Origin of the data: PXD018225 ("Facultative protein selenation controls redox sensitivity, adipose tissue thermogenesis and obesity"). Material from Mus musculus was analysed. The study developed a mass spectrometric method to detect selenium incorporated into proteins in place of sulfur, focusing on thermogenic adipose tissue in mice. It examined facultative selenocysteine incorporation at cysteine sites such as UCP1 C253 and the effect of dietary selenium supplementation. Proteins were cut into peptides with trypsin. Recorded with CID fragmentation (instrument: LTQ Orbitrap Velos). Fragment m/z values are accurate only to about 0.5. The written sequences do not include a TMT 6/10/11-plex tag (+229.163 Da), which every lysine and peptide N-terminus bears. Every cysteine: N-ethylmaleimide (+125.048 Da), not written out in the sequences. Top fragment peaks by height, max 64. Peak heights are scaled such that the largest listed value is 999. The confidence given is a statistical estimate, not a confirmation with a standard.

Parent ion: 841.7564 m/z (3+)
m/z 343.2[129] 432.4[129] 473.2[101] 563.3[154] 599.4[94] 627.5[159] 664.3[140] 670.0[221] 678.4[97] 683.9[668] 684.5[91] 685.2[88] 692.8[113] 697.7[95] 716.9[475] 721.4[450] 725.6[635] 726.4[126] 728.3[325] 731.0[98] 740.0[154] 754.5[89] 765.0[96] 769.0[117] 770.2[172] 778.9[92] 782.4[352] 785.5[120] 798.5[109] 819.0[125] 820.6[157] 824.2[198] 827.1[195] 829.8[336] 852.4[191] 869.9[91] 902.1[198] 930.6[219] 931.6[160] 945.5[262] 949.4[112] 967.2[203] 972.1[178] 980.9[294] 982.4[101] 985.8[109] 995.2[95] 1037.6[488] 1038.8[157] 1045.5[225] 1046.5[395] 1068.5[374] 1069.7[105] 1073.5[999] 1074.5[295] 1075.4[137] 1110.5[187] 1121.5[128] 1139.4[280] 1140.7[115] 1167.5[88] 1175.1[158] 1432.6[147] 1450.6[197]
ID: IPS[Formyl]AVGYQPTLATDMGTMQER
Estimated probability: 70%
Peak annotations:
- 1073.5: b8
- 683.9: b11-H2O(2+)
- 725.6: y13(2+) or b5
- 1037.6: b18-H2O(2+)
- 716.9: y13-H2O(2+)
- 721.4: y6
- 1046.5: b18(2+)
- 1068.5: y9
- 782.4: b6
- 728.3: b12(2+)
- 1074.5: b8 M+1
- 980.9: b17(2+)
- 1139.4: y10
- 945.5: b7
- 1045.5: a8
- 930.6: b16(2+)
- 967.2: y8
- 902.1: b15(2+)
- 1450.6: y13
- 852.4: y7
- 1110.5: b19(2+)
- 972.1: b17-H2O(2+)
- 1175.1: b20(2+)
- 563.3: y4
- 664.3: y5
- 432.4: y3
- 343.2: b1
- 692.8: b11(2+)
- 949.4: y17(2+) or y8-H2O
- 778.9: b13(2+)